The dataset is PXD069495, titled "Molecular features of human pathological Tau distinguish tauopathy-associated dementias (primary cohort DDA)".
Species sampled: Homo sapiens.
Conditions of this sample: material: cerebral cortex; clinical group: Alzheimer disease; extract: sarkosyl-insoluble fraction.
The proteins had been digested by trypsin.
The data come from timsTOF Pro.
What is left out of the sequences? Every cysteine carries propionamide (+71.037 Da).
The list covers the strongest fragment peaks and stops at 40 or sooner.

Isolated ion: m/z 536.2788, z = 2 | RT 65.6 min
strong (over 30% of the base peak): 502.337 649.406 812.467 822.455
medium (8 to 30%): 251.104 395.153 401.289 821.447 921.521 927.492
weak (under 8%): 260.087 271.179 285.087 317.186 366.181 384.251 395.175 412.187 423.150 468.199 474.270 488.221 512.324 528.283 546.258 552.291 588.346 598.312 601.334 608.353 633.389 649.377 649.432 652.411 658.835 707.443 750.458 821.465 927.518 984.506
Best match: SGDYFTLLR
How sure: firm
Next best: none
Modified residues: none
Molecular formula: C49H74N12O15
Calculated mass: 1070.5397 Da
Intensity explained: 59%
Cleavages seen: 6 of 8
Order taken from the database: L7-R9
Fragment annotation: 260.087 b3 | 271.179 y2-17 | 395.153 a4 | 401.289 y3 | 412.187 int YFT | 423.150 b4 | 502.337 y4 | 649.406 y5 | 812.467 y6 | 927.492 y7 | 984.506 y8